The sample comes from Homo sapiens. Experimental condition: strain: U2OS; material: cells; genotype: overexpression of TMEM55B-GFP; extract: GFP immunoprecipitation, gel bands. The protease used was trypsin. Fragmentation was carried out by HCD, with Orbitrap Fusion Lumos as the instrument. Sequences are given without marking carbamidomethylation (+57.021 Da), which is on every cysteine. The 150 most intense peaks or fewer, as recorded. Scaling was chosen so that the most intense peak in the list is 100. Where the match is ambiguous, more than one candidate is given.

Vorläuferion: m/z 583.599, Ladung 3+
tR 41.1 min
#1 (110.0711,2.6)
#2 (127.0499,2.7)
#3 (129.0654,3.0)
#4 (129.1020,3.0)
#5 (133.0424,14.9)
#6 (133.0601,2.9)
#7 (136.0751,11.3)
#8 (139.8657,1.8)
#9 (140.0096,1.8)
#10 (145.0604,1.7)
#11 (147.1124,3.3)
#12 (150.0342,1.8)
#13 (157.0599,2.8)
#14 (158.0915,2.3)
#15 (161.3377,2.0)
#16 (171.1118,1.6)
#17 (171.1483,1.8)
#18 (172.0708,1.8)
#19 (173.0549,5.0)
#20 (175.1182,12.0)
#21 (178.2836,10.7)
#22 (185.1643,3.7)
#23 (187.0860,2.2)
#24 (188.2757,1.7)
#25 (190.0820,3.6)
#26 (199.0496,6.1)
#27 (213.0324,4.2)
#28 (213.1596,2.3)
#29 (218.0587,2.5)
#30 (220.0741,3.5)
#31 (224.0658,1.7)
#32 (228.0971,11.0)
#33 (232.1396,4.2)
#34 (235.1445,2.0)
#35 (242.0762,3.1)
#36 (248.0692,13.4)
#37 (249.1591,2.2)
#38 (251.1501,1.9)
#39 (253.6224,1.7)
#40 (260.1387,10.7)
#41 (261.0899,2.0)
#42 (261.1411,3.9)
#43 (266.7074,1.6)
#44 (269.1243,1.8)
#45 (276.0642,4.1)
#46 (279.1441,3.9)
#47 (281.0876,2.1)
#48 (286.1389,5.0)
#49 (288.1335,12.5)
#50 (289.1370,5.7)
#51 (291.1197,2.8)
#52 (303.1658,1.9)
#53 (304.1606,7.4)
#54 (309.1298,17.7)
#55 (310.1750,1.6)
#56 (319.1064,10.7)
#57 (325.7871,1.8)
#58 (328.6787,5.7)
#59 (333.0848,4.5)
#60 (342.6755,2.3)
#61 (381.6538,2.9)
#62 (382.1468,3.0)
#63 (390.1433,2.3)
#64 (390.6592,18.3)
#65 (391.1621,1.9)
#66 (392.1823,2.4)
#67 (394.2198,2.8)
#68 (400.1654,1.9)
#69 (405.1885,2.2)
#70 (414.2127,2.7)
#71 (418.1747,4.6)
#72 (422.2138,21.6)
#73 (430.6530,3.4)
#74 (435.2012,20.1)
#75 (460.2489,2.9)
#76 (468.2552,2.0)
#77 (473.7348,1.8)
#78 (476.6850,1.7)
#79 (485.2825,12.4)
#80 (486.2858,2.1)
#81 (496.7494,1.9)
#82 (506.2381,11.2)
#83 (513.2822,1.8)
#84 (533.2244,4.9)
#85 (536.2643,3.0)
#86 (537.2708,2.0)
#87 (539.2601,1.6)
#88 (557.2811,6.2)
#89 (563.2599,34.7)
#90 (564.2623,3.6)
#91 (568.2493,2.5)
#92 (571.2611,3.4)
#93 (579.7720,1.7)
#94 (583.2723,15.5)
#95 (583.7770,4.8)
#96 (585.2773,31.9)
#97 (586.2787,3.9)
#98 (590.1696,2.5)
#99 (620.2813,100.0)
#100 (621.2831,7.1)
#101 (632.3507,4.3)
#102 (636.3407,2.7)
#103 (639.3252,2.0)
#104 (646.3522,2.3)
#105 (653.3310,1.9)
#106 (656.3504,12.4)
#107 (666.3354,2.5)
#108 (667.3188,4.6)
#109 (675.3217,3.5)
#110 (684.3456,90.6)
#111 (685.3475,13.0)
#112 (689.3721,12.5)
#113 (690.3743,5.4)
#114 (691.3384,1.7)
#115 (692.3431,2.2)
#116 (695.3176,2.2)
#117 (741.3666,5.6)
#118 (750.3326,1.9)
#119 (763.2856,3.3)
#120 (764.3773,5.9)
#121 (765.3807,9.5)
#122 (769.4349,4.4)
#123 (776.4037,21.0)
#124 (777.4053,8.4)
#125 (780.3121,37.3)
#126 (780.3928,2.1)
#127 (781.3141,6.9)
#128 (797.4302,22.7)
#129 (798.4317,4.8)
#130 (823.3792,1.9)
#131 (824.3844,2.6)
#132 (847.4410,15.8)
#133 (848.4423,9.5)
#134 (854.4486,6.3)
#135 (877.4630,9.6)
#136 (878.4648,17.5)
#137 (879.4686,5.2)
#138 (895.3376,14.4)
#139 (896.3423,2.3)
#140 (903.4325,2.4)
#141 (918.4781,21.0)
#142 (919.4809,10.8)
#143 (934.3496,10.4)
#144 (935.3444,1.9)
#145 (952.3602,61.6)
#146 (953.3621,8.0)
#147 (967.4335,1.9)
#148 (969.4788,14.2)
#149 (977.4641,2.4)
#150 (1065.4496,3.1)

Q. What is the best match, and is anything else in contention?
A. NGHIYVIGDCGGAMER, 0.99

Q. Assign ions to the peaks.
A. {"175.1182": "y1", "304.1606": "y2", "435.2012": "y3", "506.2381": "y4", "253.6224": "y4²⁺", "563.2599": "y5", "620.2813": "y6", "780.3121": "y7", "390.6592": "y7²⁺", "895.3376": "y8", "952.3602": "y9", "476.6850": "y9²⁺", "1065.4496": "y10", "533.2244": "y10²⁺", "172.0708": "b2", "309.1298": "b3", "422.2138": "b4", "585.2773": "b5", "684.3456": "b6", "342.6755": "b6²⁺", "797.4302": "b7", "854.4486": "b8", "969.4788": "b9", "158.0915": "y1-NH3", "418.1747": "y3-NH3", "763.2856": "y7-NH3", "381.6538": "y7-H2O²⁺", "382.1468": "y7-NH3²⁺", "934.3496": "y9-H2O", "291.1197": "b3-H2O", "405.1885": "b4-NH3", "568.2493": "b5-NH3", "666.3354": "b6-H2O", "667.3188": "b6-NH3", "394.2198": "a4", "557.2811": "a5", "656.3504": "a6", "769.4349": "a7", "129.0654": "int. GA", "145.0604": "int. GD-CO", "171.1118": "int. IG", "173.0549": "int. GD", "185.1643": "int. VI-CO", "213.1596": "int. VI", "218.0587": "int. CG", "248.0692": "int. DC-CO", "251.1501": "int. HI", "261.0899": "int. ME", "276.0642": "int. DC", "286.1389": "int. IGD", "333.0848": "int. GDC", "414.2127": "int. HIY", "513.2822": "int. HIYV", "110.0711": "imm(H)", "133.0424": "imm(C(cam))", "136.0751": "imm(Y)", "391.1621": "y7²⁺ isotope", "564.2623": "y5 isotope", "586.2787": "b5 isotope", "621.2831": "y6 isotope", "685.3475": "b6 isotope", "781.3141": "y7 isotope", "798.4317": "b7 isotope", "896.3423": "y8 isotope", "953.3621": "y9 isotope"}

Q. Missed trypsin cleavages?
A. It has none.

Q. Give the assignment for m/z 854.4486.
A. m/z: 854.4486 | Ion: b8 | Description: the first 8 residues (NGHIYVIG), charge 1+

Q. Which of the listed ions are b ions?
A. b2, b3, b4, b5, b6, b7, b8 and b9.

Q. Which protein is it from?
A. NFX1-type zinc finger-containing protein 1 (ZNFX1, Q9P2E3), residues 1851 to 1866.